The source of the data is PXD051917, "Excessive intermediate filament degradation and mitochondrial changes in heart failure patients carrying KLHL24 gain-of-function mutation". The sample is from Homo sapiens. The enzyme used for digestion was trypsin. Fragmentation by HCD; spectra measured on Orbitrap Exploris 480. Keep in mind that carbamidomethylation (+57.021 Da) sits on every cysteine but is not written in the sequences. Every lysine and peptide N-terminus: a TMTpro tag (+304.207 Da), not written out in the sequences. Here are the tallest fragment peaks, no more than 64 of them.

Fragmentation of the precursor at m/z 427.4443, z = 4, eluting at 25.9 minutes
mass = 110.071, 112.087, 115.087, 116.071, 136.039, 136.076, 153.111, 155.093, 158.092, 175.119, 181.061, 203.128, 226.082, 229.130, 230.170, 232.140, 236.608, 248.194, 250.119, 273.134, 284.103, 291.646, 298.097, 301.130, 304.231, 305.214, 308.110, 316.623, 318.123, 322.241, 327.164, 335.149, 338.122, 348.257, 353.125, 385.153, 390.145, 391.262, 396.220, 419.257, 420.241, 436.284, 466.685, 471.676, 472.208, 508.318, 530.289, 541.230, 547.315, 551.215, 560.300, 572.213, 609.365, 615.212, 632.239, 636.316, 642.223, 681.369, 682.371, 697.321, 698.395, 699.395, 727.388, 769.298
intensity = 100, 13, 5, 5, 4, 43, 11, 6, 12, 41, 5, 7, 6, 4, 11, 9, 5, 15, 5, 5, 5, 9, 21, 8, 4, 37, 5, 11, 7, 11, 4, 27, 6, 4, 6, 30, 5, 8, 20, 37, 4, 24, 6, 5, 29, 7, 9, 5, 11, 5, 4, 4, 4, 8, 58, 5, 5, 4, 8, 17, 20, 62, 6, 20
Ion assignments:
175.119,y1
335.149,y2
472.208,y3
236.608,y3^2
632.239,y4
316.623,y4^2
769.298,y5
385.153,y5^2
466.685,y6^2
419.257,b1
547.315,b2
158.092,y1-NH3
318.123,y2-NH3
615.212,y4-NH3
308.110,y4-NH3^2
572.213,y8-NH3^2
530.289,b2-NH3
391.262,a1
273.134,YH-CO internal
298.097,HC internal
301.130,YH internal
110.071,immonium H
112.087,immonium R-NH3
136.076,immonium Y
305.214,cleaved tag
Sequences that fit:
  NQNNYHCHCR (confident, 99%)
Modifications: only the fixed ones | Elemental formula: C62[13C]7H104N24[15N]2O21S2 | Calculated monoisotopic mass: 1705.7486 Da | Mass error: -0.3 ppm | Intensity explained: 61% | Bonds covered: 8 of 9 | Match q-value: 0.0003 | Source protein: Sialidase-1 (NEU1, Q99519) | Stretches of unproven order: none